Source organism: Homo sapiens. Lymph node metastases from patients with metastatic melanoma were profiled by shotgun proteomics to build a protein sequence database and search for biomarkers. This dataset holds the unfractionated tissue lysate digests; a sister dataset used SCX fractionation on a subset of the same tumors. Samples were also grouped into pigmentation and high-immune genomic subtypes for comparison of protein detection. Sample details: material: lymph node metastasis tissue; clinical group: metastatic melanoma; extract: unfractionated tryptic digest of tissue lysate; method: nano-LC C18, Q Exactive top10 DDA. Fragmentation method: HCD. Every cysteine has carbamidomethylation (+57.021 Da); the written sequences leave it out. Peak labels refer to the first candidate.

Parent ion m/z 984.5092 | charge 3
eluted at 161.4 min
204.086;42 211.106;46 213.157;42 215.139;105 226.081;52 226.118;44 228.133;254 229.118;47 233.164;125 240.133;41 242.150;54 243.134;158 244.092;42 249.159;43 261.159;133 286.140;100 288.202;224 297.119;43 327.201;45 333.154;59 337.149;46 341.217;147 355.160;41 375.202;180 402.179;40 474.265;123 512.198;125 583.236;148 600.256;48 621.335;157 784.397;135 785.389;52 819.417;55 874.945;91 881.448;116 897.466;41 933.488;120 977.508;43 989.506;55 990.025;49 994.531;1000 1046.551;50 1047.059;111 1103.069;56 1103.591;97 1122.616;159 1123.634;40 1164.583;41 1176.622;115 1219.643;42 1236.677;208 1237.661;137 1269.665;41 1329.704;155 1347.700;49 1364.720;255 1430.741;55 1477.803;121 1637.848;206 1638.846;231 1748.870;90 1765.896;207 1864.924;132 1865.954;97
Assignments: y2 288.202; y4 474.265; y5 621.335; y6 784.397; y7 897.466; y8 994.531; y9 1122.616; y10 1236.677; y11 1364.720; y12 1477.803; y13 1637.848; y13++ 819.417; y14 1765.896; y17++ 1046.551; y18++ 1103.069; y19++ 1176.622; b3 286.140; b6 600.256; y8-NH3 977.508; y10-NH3 1219.643; y11-NH3 1347.700; y14-NH3 1748.870; y14-NH3++ 874.945; b5-NH3 512.198; b6-NH3 583.236; internal LV 213.157; internal LE-CO 215.139; internal EN-H2O 226.081; internal LN 228.133; internal DL 229.118; internal FL-CO 233.164; internal IQ 242.150; internal LE 243.134; internal EN 244.092; internal FL 261.159; internal NLV 327.201; internal NAF 333.154; internal LNL 341.217; internal FLN 375.202; internal QCI 402.179; y17++ 13C 1047.059; y13 13C 1638.846
Top candidate: GDLENAFLNLVQCIQNKPLYFADRL (prob. 0.99)
Modified residues: only the fixed ones
Calculated mass: 2950.5011 Da
Protein: Annexin A2 (ANXA2, P07355)
Neutral mass: 2950.506 Da
Residues the ladder does not order: G1-L3, E4-A6, N9-V11, A22-D23, R24-L25